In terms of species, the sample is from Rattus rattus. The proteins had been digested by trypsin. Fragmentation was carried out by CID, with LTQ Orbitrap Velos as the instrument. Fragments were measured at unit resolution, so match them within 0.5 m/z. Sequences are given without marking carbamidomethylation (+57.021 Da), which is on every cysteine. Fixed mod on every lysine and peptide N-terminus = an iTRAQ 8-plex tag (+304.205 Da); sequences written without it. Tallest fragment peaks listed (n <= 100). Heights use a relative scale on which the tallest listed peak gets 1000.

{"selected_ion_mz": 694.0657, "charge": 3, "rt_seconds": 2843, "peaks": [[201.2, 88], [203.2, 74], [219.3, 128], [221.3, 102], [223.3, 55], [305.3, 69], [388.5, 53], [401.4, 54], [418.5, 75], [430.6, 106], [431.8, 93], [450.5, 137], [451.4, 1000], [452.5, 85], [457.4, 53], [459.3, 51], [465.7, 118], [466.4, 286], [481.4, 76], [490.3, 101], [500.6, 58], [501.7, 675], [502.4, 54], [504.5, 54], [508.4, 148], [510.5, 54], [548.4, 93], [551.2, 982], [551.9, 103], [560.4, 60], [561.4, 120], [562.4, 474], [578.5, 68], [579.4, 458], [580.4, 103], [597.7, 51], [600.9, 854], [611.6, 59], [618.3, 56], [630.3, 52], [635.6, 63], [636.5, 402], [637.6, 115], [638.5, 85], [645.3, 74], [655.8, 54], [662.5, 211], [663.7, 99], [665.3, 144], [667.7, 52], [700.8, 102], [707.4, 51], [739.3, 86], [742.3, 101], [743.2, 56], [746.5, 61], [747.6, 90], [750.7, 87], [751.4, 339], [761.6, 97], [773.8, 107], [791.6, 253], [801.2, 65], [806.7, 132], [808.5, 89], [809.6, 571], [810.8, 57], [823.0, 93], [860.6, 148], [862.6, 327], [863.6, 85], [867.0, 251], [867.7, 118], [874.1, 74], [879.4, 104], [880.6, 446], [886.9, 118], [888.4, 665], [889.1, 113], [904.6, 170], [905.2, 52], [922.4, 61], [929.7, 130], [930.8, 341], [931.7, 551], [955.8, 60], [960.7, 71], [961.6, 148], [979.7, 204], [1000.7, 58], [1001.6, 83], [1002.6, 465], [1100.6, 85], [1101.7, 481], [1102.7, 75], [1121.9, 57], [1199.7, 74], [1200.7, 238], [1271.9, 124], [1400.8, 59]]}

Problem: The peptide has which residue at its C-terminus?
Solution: K = lysine.

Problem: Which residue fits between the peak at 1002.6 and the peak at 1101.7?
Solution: Measured gap 99.1 versus residue mass 99.1: a match to valine (V).

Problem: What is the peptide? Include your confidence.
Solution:
1. ANEQLAAVVAETQK - 0.99

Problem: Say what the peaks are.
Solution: y1 at 451.4; y1 iso1 at 452.5; b6^2 at 466.4; b2 at 490.3; b7^2 at 501.7; b8^2 at 551.2; y2-H2O at 561.4; y2-NH3 at 562.4; y2 at 579.4; y2 iso1 at 580.4; b9^2 at 600.9; b10^2 at 636.5; y3-H2O at 662.5; y3-H2O iso1 at 663.7; y10^2 at 667.7; b11^2 at 700.8; b12^2 at 751.4; y4-H2O at 791.6; b13-H2O^2 at 806.7; y4 at 809.6; b5 at 860.6; y5-H2O at 862.6; y5-H2O iso1 at 863.6; y5 at 880.6; b6 at 931.7; y6-H2O at 961.6; y6 at 979.7; b7 at 1002.6; b8 at 1101.7; b8 iso1 at 1102.7; b9 at 1200.7; b10 at 1271.9; b11 at 1400.8

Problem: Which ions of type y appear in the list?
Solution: y1, y2, y4, y5, y6 and y10.